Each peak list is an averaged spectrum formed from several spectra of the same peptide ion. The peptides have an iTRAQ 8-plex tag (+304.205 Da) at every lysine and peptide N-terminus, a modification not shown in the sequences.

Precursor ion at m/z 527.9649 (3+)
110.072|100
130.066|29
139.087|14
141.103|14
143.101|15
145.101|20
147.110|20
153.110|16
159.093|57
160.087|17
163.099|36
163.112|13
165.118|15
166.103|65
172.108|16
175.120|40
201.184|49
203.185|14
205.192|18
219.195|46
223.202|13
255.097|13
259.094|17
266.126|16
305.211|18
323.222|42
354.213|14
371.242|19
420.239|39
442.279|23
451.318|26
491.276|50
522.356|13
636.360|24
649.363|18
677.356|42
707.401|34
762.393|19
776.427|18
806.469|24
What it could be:
1. DAWVVAGHAPVR [very high]
Mods: only the fixed ones
Calculated mass: 1580.8730 Da
Matched intensity: 48%
Bonds covered: 9 of 11
Source protein: RutC family protein YoaB (yoaB, P0AEB7)
Order not fixed by the main ion series: G7-H8, P10-V11
Peak identities:
* 110.072 = immonium H
* 159.093 = immonium W
* 175.120 = y1
* 266.126 = int AGH
* 305.211 = cleaved tag
* 371.242 = y3
* 420.239 = b1
* 442.279 = y4
* 491.276 = b2
* 636.360 = y6
* 649.363 = a3
* 677.356 = b3
* 707.401 = y7
* 776.427 = b4
* 806.469 = y8

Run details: The sample comes from Escherichia coli. The data were collected using HCD fragmentation.